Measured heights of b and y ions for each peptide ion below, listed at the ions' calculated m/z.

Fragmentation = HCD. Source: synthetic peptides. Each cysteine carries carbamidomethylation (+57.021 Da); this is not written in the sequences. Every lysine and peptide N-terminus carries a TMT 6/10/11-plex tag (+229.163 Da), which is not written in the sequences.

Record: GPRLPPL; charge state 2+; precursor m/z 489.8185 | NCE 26
229.1547 -- 0.15 <y2>
287.1917 -- 0.05 <b1>
326.2074 -- 1.00 <y3>
327.2184 -- 0.40 <b4 2+>
375.7448 -- 0.25 <b5 2+>
424.2712 -- 0.18 <b6 2+>
439.2915 -- 0.07 <y4>
540.3455 -- 0.15 <b3>
653.4296 -- 0.23 <b4>
692.4454 -- 0.06 <y6>
750.4824 -- 0.03 <b5>

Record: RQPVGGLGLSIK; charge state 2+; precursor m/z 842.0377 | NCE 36
376.2757 -- 1.00 <y1>
386.2713 -- 0.37 <b1>
489.3598 -- 0.28 <y2>
514.3299 -- 0.11 <b2>
576.3918 -- 0.22 <y3>
597.8615 -- 0.12 <b10 2+>
689.4759 -- 0.06 <y4>
746.4974 -- 0.12 <y5>
916.6029 -- 0.07 <y7>
973.6243 -- 0.18 <y8>
1169.7455 -- 0.28 <y10>
1297.8041 -- 0.09 <y11>
1307.7997 -- 0.12 <b11>

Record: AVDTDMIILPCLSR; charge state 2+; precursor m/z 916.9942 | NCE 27
175.1190 -- 0.16 <y1>
262.1510 -- 0.05 <y2>
301.2073 -- 0.36 <b1>
400.2757 -- 0.29 <b2>
515.3027 -- 1.00 <b3>
616.3503 -- 0.05 <b4>
632.3185 -- 0.50 <y5>
731.3773 -- 0.66 <b5>
745.4025 -- 0.24 <y6>
858.4866 -- 0.21 <y7>
862.4178 -- 0.19 <b6>
971.5707 -- 0.06 <y8>
975.5018 -- 0.24 <b7>
1088.5859 -- 0.20 <b8>
1102.6111 -- 0.32 <y9>
1201.6699 -- 0.26 <b9>
1217.6381 -- 0.04 <y10>
1318.6858 -- 0.21 <y11>
1433.7126 -- 0.09 <y12>

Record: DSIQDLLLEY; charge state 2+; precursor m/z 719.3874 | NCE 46
182.0812 -- 0.08 <y1>
345.1971 -- 0.07 <b1>
432.2292 -- 0.19 <b2>
545.3132 -- 0.20 <b3>
673.3718 -- 0.10 <b4>
788.3987 -- 1.00 <b5>
901.4828 -- 0.11 <b6>

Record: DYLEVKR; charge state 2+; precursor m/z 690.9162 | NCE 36
175.1190 -- 0.36 <y1>
345.1971 -- 0.38 <b1>
380.7476 -- 0.01 <y4 2+>
437.2896 -- 0.02 <y5 2+>
508.2605 -- 0.16 <b2>
518.8213 -- 1.00 <y6 2+>
532.3768 -- 0.04 <y2>
603.8604 -- 0.18 <b6 2+>
621.3445 -- 0.13 <b3>
631.4453 -- 0.20 <y3>
750.3871 -- 0.29 <b4>
760.4879 -- 0.10 <y4>
849.4556 -- 0.12 <b5>
873.5719 -- 0.10 <y5>
1036.6353 -- 0.42 <y6>

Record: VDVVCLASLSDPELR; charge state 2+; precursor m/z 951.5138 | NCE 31
175.1190 -- 0.05 <y1>
288.2030 -- 0.13 <y2>
329.2386 -- 0.07 <b1>
444.2656 -- 0.18 <b2>
514.2984 -- 1.00 <y4>
543.3340 -- 0.09 <b3>
629.3253 -- 0.01 <y5>
642.4024 -- 0.11 <b4>
716.3574 -- 0.02 <y6>
802.4330 -- 0.07 <b5>
829.4414 -- 0.01 <y7>
915.5171 -- 0.08 <b6>
916.4734 -- 0.05 <y8>
986.5542 -- 0.10 <b7>
987.5106 -- 0.06 <y9>
1073.5863 -- 0.05 <b8>
1100.5946 -- 0.03 <y10>
1186.6703 -- 0.03 <b9>
1260.6252 -- 0.07 <y11>
1273.7024 -- 0.03 <b10>
1359.6937 -- 0.06 <y12>
1388.7292 -- 0.52 <b11>
1458.7621 -- 0.08 <y13>
1573.7891 -- 0.07 <y14>
1614.8246 -- 0.03 <b13>
1727.9087 -- 0.02 <b14>

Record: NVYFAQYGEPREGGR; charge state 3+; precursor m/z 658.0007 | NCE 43
175.1190 -- 0.39 <y1>
232.1404 -- 0.05 <y2>
287.6564 -- 0.04 <y5 2+>
289.1619 -- 0.48 <y3>
336.1828 -- 1.00 <y6 2+>
344.2131 -- 0.92 <b1>
418.2045 -- 0.21 <y4>
429.2148 -- 0.04 <y8 2+>
443.2816 -- 0.89 <b2>
510.7465 -- 0.03 <y9 2+>
574.7758 -- 0.02 <y10 2+>
606.3448 -- 0.63 <b3>
610.2944 -- 0.03 <y11 2+>
671.3583 -- 0.10 <y6>
683.8286 -- 0.03 <y12 2+>
753.4133 -- 0.31 <b4>
765.3602 -- 0.04 <y13 2+>
814.8944 -- 0.01 <y14 2+>
824.4504 -- 0.14 <b5>
857.4224 -- 0.02 <y8>
899.4415 -- 0.01 <b14 2+>
952.5090 -- 0.06 <b6>
1020.4857 -- 0.02 <y9>

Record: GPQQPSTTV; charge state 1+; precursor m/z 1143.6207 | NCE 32
287.1917 -- 0.11 <b1>
384.2444 -- 0.03 <b2>
504.2664 -- 0.08 <y5>
512.3030 -- 0.31 <b3>
632.3250 -- 0.02 <y6>
640.3616 -- 1.00 <b4>
737.4144 -- 0.03 <b5>
824.4464 -- 0.10 <b6>
857.4363 -- 0.07 <y8>
925.4941 -- 0.11 <b7>
1026.5417 -- 0.08 <b8>

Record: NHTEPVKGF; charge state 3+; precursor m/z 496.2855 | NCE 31
166.0863 -- 0.08 <y1>
223.1077 -- 0.02 <y2>
241.1397 -- 0.19 <b2 2+>
291.6635 -- 0.27 <b3 2+>
344.2131 -- 0.11 <b1>
356.1848 -- 0.32 <b4 2+>
388.7470 -- 0.35 <y5 2+>
404.7112 -- 0.08 <b5 2+>
481.2720 -- 0.32 <b2>
580.3656 -- 0.60 <y3>
582.3197 -- 0.10 <b3>
679.4340 -- 0.21 <y4>
711.3623 -- 0.39 <b4>
776.4868 -- 1.00 <y5>
905.5294 -- 0.06 <y6>

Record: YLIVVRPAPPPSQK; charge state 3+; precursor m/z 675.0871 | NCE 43
296.1868 -- 0.01 <y3 2+>
344.7132 -- 0.14 <y4 2+>
376.2757 -- 0.34 <y1>
393.2336 -- 1.00 <b1>
441.7660 -- 0.14 <y6 2+>
487.3234 -- 0.14 <b6 2+>
504.3343 -- 0.15 <y2>
506.3176 -- 0.67 <b2>
535.8498 -- 0.05 <b7 2+>
571.3684 -- 0.08 <b8 2+>
591.3663 -- 0.17 <y3>
603.8615 -- 0.02 <y9 2+>
619.4017 -- 0.70 <b3>
619.8948 -- 0.06 <b9 2+>
653.3956 -- 0.03 <y10 2+>
668.4211 -- 0.04 <b10 2+>
688.4191 -- 0.46 <y4>
702.9299 -- 0.04 <y11 2+>
718.4701 -- 0.51 <b4>
759.4719 -- 0.05 <y12 2+>
760.4636 -- 0.02 <b12 2+>
785.4719 -- 0.46 <y5>
816.0139 -- 0.06 <y13 2+>
817.5385 -- 0.15 <b5>
824.4928 -- 0.01 <b13 2+>
882.5247 -- 0.34 <y6>
953.5618 -- 0.02 <y7>
973.6396 -- 0.01 <b6>
1050.6145 -- 0.04 <y8>
1141.7295 -- 0.02 <b8>
1404.8524 -- 0.01 <y11>

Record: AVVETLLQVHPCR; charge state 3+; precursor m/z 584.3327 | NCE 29
175.1190 -- 0.08 <y1>
285.1343 -- 0.37 <y4 2+>
301.2073 -- 0.02 <b1>
334.6685 -- 0.15 <y5 2+>
398.6978 -- 0.13 <y6 2+>
400.2757 -- 0.06 <b2>
432.2024 -- 1.00 <y3>
455.2398 -- 0.29 <y7 2+>
499.3441 -- 0.08 <b3>
511.7818 -- 0.06 <y8 2+>
562.3057 -- 0.06 <y9 2+>
569.2613 -- 0.69 <y4>
628.3867 -- 0.15 <b4>
660.3979 -- 0.26 <b10 2+>
668.3297 -- 0.31 <y5>
729.4344 -- 0.30 <b5>
788.9396 -- 0.02 <b12 2+>
796.3882 -- 0.27 <y6>
842.5185 -- 0.31 <b6>
909.4724 -- 0.10 <y7>
955.6025 -- 0.12 <b7>
1022.5564 -- 0.01 <y8>
1083.6611 -- 0.07 <b8>
1182.7295 -- 0.06 <b9>

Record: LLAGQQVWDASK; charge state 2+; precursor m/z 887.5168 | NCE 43
343.2543 -- 1.00 <b1>
376.2757 -- 0.25 <y1>
456.3383 -- 0.54 <b2>
463.3078 -- 0.21 <y2>
527.3754 -- 0.28 <b3>
534.3448 -- 0.44 <y3>
584.3969 -- 0.16 <b4>
649.3718 -- 0.13 <y4>
712.4555 -- 0.18 <b5>
835.4511 -- 0.14 <y5>
840.5141 -- 0.19 <b6>
934.5195 -- 0.04 <y6>
939.5825 -- 0.07 <b7>
1062.5781 -- 0.02 <y7>
1240.6887 -- 0.04 <b9>
1247.6582 -- 0.02 <y9>
1318.6953 -- 0.02 <y10>

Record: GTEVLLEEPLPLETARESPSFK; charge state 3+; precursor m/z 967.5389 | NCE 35
287.1917 -- 0.17 <b1>
354.2181 -- 0.06 <y4 2+>
376.2757 -- 0.48 <y1>
388.2393 -- 0.17 <b2>
517.2819 -- 0.78 <b3>
523.3442 -- 0.11 <y2>
610.3762 -- 0.08 <y3>
616.3503 -- 1.00 <b4>
626.3484 -- 0.20 <y9 2+>
707.4290 -- 0.35 <y4>
729.4344 -- 0.98 <b5>
794.4610 -- 0.29 <y5>
795.9381 -- 0.31 <y12 2+>
842.5185 -- 0.60 <b6>
901.0065 -- 0.60 <y14 2+>
923.5035 -- 0.17 <y6>
965.5278 -- 0.28 <y15 2+>
971.5611 -- 0.58 <b7>
1030.0491 -- 0.14 <y16 2+>
1086.5911 -- 0.20 <y17 2+>
1097.5939 -- 0.08 <b18 2+>
1100.6036 -- 0.69 <b8>
1143.1332 -- 0.20 <y18 2+>
1192.6674 -- 0.08 <y19 2+>
1197.6565 -- 0.12 <b9>
1251.6895 -- 0.08 <y9>
1310.7405 -- 0.20 <b10>
1590.8689 -- 0.34 <y12>

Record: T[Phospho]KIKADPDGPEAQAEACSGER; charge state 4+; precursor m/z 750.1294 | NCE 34
175.1190 -- 0.12 <y1>
361.1830 -- 0.06 <y3>
384.7247 -- 0.04 <b2 2+>
411.1842 -- 0.03 <b1>
413.5995 -- 0.02 <b4 3+>
437.2786 -- 0.04 <b5 3+>
440.1849 -- 0.02 <y8 2+>
448.2150 -- 0.15 <y4>
475.6209 -- 1.00 <b6 3+>
507.9718 -- 0.02 <b7 3+>
546.3141 -- 0.42 <b8 3+>
597.6722 -- 0.05 <b10 3+>
608.2457 -- 0.22 <y5>
640.6864 -- 0.38 <b11 3+>
655.4142 -- 0.03 <b5 2+>
664.3654 -- 0.11 <b12 3+>
679.2828 -- 0.38 <y6>
681.2911 -- 0.03 <y13 2+>
707.0516 -- 0.15 <b13 3+>
712.9277 -- 0.39 <b6 2+>
730.7307 -- 0.04 <b14 3+>
808.3254 -- 0.42 <y7>
818.9675 -- 0.13 <b8 2+>
847.4783 -- 0.04 <b9 2+>
863.1111 -- 0.03 <y20 3+>
879.3625 -- 0.55 <y8>
880.3630 -- 0.24 <y17 2+>
960.5259 -- 0.04 <b11 2+>
996.0445 -- 0.04 <b12 2+>
1007.4211 -- 0.18 <y9>
1078.4583 -- 0.14 <y10>
1207.5007 -- 0.03 <y11>
1361.5751 -- 0.09 <y13>
1573.6548 -- 0.10 <y15>